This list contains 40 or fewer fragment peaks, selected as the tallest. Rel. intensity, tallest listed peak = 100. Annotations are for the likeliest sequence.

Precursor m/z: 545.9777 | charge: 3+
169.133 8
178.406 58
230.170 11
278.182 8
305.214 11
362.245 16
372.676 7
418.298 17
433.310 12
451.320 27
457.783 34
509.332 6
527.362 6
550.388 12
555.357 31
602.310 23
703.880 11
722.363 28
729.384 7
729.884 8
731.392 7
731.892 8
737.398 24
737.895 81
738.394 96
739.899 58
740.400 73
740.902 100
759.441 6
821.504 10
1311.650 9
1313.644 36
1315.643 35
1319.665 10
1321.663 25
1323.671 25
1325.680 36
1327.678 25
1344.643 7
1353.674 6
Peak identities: none
Putative peptide: no reliable match
Measured neutral mass: 1634.911 Da

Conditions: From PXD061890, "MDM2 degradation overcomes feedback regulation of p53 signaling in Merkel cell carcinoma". The sample comes from Homo sapiens. The protease here was trypsin. Instrument: Orbitrap Fusion Lumos, HCD.